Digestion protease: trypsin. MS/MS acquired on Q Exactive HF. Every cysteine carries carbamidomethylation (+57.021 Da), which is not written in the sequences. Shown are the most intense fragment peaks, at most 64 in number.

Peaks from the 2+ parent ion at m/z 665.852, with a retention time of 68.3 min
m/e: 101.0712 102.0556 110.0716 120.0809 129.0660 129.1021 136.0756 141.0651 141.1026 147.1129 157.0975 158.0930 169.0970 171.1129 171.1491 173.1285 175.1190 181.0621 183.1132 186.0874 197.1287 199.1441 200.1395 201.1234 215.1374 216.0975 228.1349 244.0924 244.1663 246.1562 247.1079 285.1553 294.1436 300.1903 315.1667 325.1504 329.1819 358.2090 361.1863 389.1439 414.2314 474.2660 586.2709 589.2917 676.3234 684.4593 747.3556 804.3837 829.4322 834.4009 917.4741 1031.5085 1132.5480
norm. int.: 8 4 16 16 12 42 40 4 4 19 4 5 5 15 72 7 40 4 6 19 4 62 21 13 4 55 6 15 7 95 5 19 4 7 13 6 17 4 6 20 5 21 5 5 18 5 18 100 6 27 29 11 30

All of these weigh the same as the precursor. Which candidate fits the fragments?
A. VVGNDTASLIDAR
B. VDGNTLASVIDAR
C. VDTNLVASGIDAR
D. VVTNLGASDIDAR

The peptide is VVTNLGASDIDAR (D).

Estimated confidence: 99%
Ion assignments: 804.3837 -> y8; 246.1562 -> y2; 171.1491 -> a2; 199.1441 -> b2; 216.0975 -> int TN; 175.1190 -> y1; 1132.5480 -> y11; 917.4741 -> y9; 474.2660 -> y4; 200.1395 -> int NL-CO; 285.1553 -> int NLG; 676.3234 -> y6; 747.3556 -> y7; 329.1819 -> int TNL; 171.1129 -> int LG; 201.1234 -> int VT; 315.1667 -> int VTN; 129.0660 -> int GA; 1031.5085 -> y10; 101.0712 -> int GA-CO; 300.1903 -> b3; 173.1285 -> int VT-CO; 183.1132 -> int VT-H2O; 361.1863 -> y3; 228.1349 -> int NL; 158.0930 -> y1-NH3; 589.2917 -> y5; 414.2314 -> b4